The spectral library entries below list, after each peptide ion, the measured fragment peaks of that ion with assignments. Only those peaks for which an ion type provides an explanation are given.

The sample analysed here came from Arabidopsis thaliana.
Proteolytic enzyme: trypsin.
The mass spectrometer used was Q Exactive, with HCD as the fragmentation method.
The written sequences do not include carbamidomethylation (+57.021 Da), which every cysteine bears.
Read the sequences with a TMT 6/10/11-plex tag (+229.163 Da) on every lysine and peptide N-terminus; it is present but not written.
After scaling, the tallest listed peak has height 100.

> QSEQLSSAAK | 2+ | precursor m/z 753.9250
230.1689 100 cleaved tag
358.2291 37 b1
376.2759 38 y1
447.3117 29 y2
546.3049 23 a3
574.3029 40 b3
605.3756 15 y4
692.4141 36 y5
702.3566 51 b4
744.9342 34 prec-H2O²⁺
745.4136 25 prec-NH3²⁺
805.4878 22 y6
815.4388 25 b5
1131.5885 23 b9
1149.6268 36 y9
Match confidence: 99%

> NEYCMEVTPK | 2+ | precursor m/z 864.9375
230.1690 74 cleaved tag
316.2133 13 a1
344.2118 22 b1
376.2737 18 y1
421.1149 4 internal CME
445.2602 16 a2
473.2527 33 b2
473.3286 100 y2
574.3750 21 y3
608.3204 5 a3
636.3121 18 b3
637.3253 6 b3 isotope
673.4490 8 y4
674.4410 5 y4 isotope
768.3568 5 a4
796.3495 20 b4
856.4404 5 prec-NH3²⁺
927.3949 8 b5
1028.4486 8 a6
1029.4458 9 a6 isotope
1056.4243 29 b6
1155.5110 12 b7
1239.5386 5 b8-NH3
1256.5603 9 b8
Match confidence: 99%

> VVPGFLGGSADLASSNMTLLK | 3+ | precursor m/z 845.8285
120.0827 40 imm(F)
230.1730 56 cleaved tag
329.2417 23 b1
376.2808 100 y1
428.3108 79 b2
489.3674 69 y2
582.3981 24 b4
602.4523 28 y3
701.4676 17 a5
703.5042 36 y4
729.4583 79 b5
842.5469 40 b6
899.5703 21 b7
900.5881 14 b7 isotope
948.5895 17 y6
1018.5828 13 y7-NH3
1043.6228 14 b9
1122.6539 38 y8
1229.7026 29 b11
Match confidence: 99%

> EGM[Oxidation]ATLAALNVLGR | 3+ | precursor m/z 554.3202
158.0963 17 y1-NH3
175.1223 61 y1
230.1732 89 cleaved tag
232.1444 26 y2
299.1789 16 internal ALN
328.2071 18 y3-NH3
345.2327 27 y3
416.2407 77 b2
444.3016 25 y4
499.2812 18 b3-CH4SO
558.3517 99 y5
559.3457 25 y5 isotope
563.2808 53 b3
570.3146 16 b4-CH4SO
634.3230 42 b4
654.4085 55 y6-NH3
671.4269 62 y6
717.3621 53 b5-H2O
735.3724 64 b5
742.4749 79 y7
813.5079 100 y8
848.4572 31 b6
926.5950 39 y9
990.5375 18 b8
Match confidence: 99%